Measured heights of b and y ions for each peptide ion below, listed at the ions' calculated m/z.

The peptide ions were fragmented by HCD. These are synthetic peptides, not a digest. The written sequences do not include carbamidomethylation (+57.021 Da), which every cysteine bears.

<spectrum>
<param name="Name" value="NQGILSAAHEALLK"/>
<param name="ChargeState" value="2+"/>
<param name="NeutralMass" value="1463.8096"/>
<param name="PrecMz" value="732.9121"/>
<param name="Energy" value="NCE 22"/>
<mz>147.113 243.109 260.197 300.130 373.281 413.214 444.318 526.298 573.361 611.861 613.330 675.891 710.420 781.457 852.494 939.526 1052.610 1092.543 1165.694 1205.627 1222.715 1318.711</mz>
<intensity>13 58 17 55 8 59 9 22 7 36 10 14 16 24 22 79 100 6 15 26 42 8</intensity>
<label>"y1+" "b2+" "y2+" "b3+" "y3+" "b4+" "y4+" "b5+" "y5+" "y12++" "b6+" "y13++" "y6+" "y7+" "y8+" "y9+" "y10+" "b11+" "y11+" "b12+" "y12+" "b13+"</label>
</spectrum>

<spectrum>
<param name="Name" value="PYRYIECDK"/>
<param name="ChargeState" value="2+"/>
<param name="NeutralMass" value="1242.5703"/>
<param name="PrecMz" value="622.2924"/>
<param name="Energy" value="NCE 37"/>
<mz>147.113 261.123 262.140 290.648 347.190 411.711 417.224 422.170 491.726 492.234 549.240 551.213 573.766 580.288 664.297 693.372 822.414 827.360 982.445 983.461 1097.472 1146.525</mz>
<intensity>78 17 59 6 9 17 59 54 4 4 7 21 7 39 8 37 100 14 12 15 58 18</intensity>
<label>"y1+" "b2+" "y2+" "b4++" "b5++" "b6++" "b3+" "y3+" "b7++" "y7++" "b8++" "y4+" "y8++" "b4+" "y5+" "b5+" "b6+" "y6+" "b7+" "y7+" "b8+" "y8+"</label>
</spectrum>

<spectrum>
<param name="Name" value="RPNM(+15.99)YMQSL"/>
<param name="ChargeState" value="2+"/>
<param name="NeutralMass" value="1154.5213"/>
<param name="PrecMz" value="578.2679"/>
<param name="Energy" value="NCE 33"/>
<mz>132.102 219.134 254.161 258.123 339.655 347.193 368.204 469.205 512.721 515.240 678.303 809.343 937.402 1024.434</mz>
<intensity>47 73 10 12 24 6 5 8 8 59 100 96 56 17</intensity>
<label>"y1+" "y2+" "b2+" "b4++" "b5++" "y3+" "b3+" "b7++" "b8++" "b4+" "b5+" "b6+" "b7+" "b8+"</label>
</spectrum>

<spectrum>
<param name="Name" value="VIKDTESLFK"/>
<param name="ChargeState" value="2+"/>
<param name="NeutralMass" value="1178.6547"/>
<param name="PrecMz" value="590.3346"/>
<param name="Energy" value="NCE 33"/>
<mz>147.113 213.160 294.181 341.255 387.206 407.265 456.282 484.258 494.297 540.800 557.329 623.340 686.372 724.388 773.404 839.415 886.488 967.509 1033.556 1080.594</mz>
<intensity>23 20 26 1 2 4 5 92 16 29 1 6 2 26 3 82 4 100 1 6</intensity>
<label>"y1+" "b2+" "y2+" "b3+" "b7++" "y3+" "b4+" "y8++" "y4+" "y9++" "b5+" "y5+" "b6+" "y6+" "b7+" "y7+" "b8+" "y8+" "b9+" "y9+"</label>
</spectrum>

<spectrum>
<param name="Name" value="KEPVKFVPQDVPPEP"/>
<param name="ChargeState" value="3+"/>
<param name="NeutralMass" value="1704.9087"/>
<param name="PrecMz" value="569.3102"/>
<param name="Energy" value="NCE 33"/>
<mz>116.071 245.113 258.145 342.166 355.198 439.219 454.266 527.308 584.822 634.356 682.882 828.498 1168.636 1267.704</mz>
<intensity>100 3 5 4 2 6 3 4 18 27 13 6 3 8</intensity>
<label>"y1+" "y2+" "b2+" "y3+" "b3+" "y4+" "b4+" "b9++" "b10++" "b11++" "b12++" "b7+" "b10+" "b11+"</label>
</spectrum>